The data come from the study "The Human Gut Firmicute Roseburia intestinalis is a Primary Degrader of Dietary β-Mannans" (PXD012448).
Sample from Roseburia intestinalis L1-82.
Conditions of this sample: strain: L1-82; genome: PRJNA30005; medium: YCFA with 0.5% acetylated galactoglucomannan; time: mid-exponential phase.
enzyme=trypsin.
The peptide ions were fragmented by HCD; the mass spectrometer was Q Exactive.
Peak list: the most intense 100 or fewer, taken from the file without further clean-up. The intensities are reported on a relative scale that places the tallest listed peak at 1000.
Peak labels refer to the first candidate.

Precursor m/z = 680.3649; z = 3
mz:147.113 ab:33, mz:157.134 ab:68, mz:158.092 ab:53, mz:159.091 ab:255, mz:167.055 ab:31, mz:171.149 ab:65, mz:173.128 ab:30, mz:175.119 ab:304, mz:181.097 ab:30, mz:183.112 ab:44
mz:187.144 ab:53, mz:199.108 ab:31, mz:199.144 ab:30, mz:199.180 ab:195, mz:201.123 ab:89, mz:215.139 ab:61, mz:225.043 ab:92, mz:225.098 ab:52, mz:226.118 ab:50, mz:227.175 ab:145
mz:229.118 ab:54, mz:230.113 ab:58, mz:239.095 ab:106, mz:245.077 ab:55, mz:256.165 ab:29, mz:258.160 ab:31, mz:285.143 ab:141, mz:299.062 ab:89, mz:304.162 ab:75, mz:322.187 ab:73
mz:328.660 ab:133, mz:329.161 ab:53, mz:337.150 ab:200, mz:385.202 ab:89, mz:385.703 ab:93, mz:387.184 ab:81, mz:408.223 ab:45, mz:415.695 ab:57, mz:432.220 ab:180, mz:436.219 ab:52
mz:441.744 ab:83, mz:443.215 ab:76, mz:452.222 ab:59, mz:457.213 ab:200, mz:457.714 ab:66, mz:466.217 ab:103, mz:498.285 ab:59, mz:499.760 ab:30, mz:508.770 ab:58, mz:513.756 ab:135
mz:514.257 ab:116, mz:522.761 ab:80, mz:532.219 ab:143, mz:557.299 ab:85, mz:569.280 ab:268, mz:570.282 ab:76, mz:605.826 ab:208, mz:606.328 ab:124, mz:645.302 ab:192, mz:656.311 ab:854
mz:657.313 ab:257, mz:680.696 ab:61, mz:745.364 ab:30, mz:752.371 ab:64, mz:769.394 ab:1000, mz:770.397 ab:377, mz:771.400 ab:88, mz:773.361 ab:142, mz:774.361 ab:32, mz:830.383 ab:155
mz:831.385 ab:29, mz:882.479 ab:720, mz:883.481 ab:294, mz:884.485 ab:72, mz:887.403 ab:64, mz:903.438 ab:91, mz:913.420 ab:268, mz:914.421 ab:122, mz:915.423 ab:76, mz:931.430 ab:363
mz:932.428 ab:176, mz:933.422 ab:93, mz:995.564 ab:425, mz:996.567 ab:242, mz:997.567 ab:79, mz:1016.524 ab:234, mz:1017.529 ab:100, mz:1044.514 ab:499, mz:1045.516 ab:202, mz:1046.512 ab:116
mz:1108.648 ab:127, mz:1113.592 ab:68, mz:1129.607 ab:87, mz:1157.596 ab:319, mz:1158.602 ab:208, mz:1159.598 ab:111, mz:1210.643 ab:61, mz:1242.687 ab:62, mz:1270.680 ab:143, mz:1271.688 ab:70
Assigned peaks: 175.119 is y1, 304.162 is y2, 432.220 is y3, 569.280 is y4, 285.143 is y4++, 656.311 is y5, 328.660 is y5++, 769.394 is y6, 385.202 is y6++, 882.479 is y7, 441.744 is y7++, 995.564 is y8, 498.285 is y8++, 1108.648 is y9, 532.219 is b4, 645.302 is b5, 773.361 is b6, 387.184 is b6++, 830.383 is b7, 415.695 is b7++, 931.430 is b8, 466.217 is b8++, 1044.514 is b9, 522.761 is b9++, 1157.596 is b10, 1270.680 is b11, 158.092 is y1-NH3, 752.371 is y6-NH3, 913.420 is b8-H2O, 457.213 is b8-H2O++, 513.756 is b9-H2O++, 745.364 is a6, 903.438 is a8, 1016.524 is a9, 1129.607 is a10, 1242.687 is a11, 173.128 is int IS-CO, 183.112 is int IS-H2O, 187.144 is int TI-CO, 199.180 is int IL-CO, 201.123 is int IS, 215.139 is int TI, 225.098 is int SH, 227.175 is int IL, 245.077 is int DE, 329.161 is y5++ 13C, 457.714 is b8-H2O++ 13C, 514.257 is b9-H2O++ 13C, 570.282 is y4 13C, 657.313 is y5 13C, 770.397 is y6 13C, 771.400 is y6 13C2, 774.361 is b6 13C, 831.385 is b7 13C, 883.481 is y7 13C, 884.485 is y7 13C2, 914.421 is b8-H2O 13C, 915.423 is b8-H2O 13C2, 932.428 is b8 13C, 996.567 is y8 13C, 997.567 is y8 13C2, 1017.529 is a9 13C, 1045.516 is b9 13C, 1046.512 is b9 13C2, 1158.602 is b10 13C, 1159.598 is b10 13C2, 1271.688 is b11 13C
Proposed sequence: MRDEIQGTILIISHQER, near certain
Theoretical neutral mass: 2038.0630 Da | Error: +4.9 ppm | Bonds covered: 13 of 16 | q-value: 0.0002 | Protein match: Lipopolysaccharide export system ATP-binding protein LptB (lptB_1, C7GG34) | Organism: Roseburia intestinalis | Precursor neutral mass: 2038.073 Da | Order taken from the database: M1-E4